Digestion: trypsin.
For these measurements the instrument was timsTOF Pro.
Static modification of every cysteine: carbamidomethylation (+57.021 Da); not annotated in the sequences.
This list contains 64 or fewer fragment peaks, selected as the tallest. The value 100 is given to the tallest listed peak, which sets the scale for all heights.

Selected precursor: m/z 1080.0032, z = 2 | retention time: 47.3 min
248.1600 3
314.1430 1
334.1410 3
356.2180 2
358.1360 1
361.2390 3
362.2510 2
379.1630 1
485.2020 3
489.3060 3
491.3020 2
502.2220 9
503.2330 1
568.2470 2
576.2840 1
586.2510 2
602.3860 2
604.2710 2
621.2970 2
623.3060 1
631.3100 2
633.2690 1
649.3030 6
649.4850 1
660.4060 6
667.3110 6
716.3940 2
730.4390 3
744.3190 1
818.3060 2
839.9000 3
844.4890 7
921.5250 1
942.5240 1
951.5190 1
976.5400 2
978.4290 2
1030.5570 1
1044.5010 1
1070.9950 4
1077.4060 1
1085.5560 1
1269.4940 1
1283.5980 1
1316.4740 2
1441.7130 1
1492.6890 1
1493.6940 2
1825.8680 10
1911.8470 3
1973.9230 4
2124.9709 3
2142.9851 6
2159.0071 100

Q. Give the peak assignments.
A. 248.16 [y2], 334.14 [b3], 361.24 [y3], 489.31 [y4], 568.25 [b5], 602.39 [y5], 649.30 [b6-18], 667.31 [b6], 730.44 [y7], 839.90 [y16^2], 844.49 [y8], 1071.00 [precursor-18^2], 1492.69 [y14], 1825.87 [y17], 1911.85 [b18], 2159.01 [precursor]

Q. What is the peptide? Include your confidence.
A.
1. GEFFSVTDDDAMNAGLQLTK [99%]

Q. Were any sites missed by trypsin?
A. None were missed.